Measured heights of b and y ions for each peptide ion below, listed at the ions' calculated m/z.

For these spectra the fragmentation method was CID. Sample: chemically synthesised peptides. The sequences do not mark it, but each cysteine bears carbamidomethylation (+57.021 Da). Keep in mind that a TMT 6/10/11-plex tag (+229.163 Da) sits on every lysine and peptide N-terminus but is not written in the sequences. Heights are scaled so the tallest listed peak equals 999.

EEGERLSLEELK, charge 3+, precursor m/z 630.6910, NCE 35
#1 359.2128,184 = b1
#2 376.2757,489 = y1
#3 415.7139,306 = b5^2+
#4 472.2560,61 = b6^2+
#5 488.2554,326 = b2
#6 489.3598,693 = y2
#7 515.7720,143 = b7^2+
#8 545.2769,82 = b3
#9 572.3140,143 = b8^2+
#10 608.8768,571 = y8^2+
#11 618.4024,632 = y3
#12 636.8353,347 = b9^2+
#13 673.3981,61 = y9^2+
#14 674.3195,347 = b4
#15 701.3566,510 = b10^2+
#16 701.9088,999 = y10^2+
#17 747.4450,367 = y4
#18 757.8986,265 = b11^2+
#19 766.4301,632 = y11^2+
#20 830.4205,306 = b5
#21 860.5291,184 = y5
#22 947.5611,163 = y6
#23 1060.6451,184 = y7
#24 1272.6633,20 = b9
#25 1401.7059,41 = b10
#26 1514.7899,41 = b11

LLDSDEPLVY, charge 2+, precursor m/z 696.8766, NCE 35
#1 281.1496,111 = y2
#2 491.2864,444 = y4
#3 902.4669,999 = b6
#4 1112.6036,999 = b8

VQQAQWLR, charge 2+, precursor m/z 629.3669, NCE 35
#1 288.2030,30 = y2
#2 301.6741,180 = y4^2+
#3 329.2386,290 = b1
#4 457.2972,320 = b2
#5 474.2823,140 = y3
#6 585.3558,340 = b3
#7 602.3409,90 = y4
#8 656.3929,270 = b4
#9 673.3780,230 = y5
#10 784.4515,999 = b5
#11 801.4366,230 = y6
#12 929.4952,819 = y7
#13 970.5308,490 = b6
#14 1083.6149,390 = b7